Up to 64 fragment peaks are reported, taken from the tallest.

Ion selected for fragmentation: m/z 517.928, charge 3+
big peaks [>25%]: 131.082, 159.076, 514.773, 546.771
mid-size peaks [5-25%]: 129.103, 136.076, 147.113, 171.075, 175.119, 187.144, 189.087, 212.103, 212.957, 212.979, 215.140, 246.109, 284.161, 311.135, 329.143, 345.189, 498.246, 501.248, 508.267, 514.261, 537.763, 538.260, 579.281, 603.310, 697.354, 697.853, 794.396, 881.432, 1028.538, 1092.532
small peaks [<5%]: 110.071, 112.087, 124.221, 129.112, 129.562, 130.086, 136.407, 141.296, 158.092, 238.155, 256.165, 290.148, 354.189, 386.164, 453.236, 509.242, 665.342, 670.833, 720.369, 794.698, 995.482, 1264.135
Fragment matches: y10^2 = 546.771 | a2 = 131.082 | b2 = 159.076 | y10-CH4SO^2 = 514.773 | y10 = 1092.532 | y1-H2O = 129.103 | y5 = 579.281 | y1 = 147.113 | int PN = 212.103 | y10-CH4SO = 1028.538 | y9^2 = 498.246 | y13^2 13C = 697.853 | y13^2 = 697.354 | int TI-CO = 187.144 | y11^2 = 603.310 | int ST = 189.087 | b4-H2O = 329.143 | y8 = 881.432 | y10-NH3^2 = 538.260 | int ST-H2O = 171.075 | y10-H2O^2 = 537.763 | y6-H2O^2 = 345.189 | y7 = 794.396 | int PNSSK = 514.261 | int TI = 215.140 | b3 = 246.109 | y1-NH3 = 130.086 | y5^2 = 290.148 | int PNSS = 386.164 | y9 = 995.482 | y6^2 = 354.189
Rank 1: SASTIPNSSKPSTM(+15.99)K
How sure: near certain
Matched intensity: 80%; Backbone bonds with an ion: 10 of 14; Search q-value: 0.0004; Measured neutral mass: 1550.762 Da; Cleavage: one end was not made by the enzyme; Order not shown by the fragments: S1-A2, P11-M14

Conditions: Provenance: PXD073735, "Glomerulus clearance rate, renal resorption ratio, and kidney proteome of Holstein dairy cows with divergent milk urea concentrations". The sample derives from Bos taurus. Experimental condition: strain: German Holstein; material: kidney cortex and medulla; medium: total mixed ration, 15% crude protein. The peptides come from proteins digested with trypsin. Data acquired on Q Exactive HF.